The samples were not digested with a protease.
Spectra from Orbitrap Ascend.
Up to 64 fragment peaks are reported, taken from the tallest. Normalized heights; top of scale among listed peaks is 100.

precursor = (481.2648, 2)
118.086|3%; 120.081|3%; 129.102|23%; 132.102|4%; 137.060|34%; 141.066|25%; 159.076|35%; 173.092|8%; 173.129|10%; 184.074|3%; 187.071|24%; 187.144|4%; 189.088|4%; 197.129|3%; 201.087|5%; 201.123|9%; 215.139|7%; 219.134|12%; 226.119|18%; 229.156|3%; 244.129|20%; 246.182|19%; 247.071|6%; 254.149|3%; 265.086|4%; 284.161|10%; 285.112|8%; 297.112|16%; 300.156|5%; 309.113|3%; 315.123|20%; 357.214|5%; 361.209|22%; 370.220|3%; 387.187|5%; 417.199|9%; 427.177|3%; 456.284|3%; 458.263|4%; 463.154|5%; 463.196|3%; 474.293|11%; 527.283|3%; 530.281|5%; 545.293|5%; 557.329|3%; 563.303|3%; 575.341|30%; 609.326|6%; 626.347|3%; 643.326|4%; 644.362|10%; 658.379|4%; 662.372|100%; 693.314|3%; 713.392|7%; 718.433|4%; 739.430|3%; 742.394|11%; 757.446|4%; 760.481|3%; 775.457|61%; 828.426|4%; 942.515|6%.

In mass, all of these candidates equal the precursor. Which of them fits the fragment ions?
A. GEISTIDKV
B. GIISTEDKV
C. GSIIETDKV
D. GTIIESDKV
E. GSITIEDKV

A
Ion matches (b and y): 10 for A, 3 for B, 3 for C, 4 for D and 3 for E.

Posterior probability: 99%
Assigned peaks: y1 at 118.086, a2 at 159.076, internal IS-28 at 173.129, b2 at 187.071, internal TI-28 at 187.144, internal ST at 189.088, internal TI-18 at 197.129, internal IS at 201.123, internal TI at 215.139, y2-17 at 229.156, internal DK at 244.129, y2 at 246.182, b3 at 300.156, internal IDK at 357.214, y3 at 361.209, b4 at 387.187, internal STID at 417.199, y4-18 at 456.284, internal TIDK at 458.263, y4 at 474.293, y5-18 at 557.329, y5 at 575.341, y6-18 at 644.362, y6 at 662.372, y7-18 at 757.446, y7 at 775.457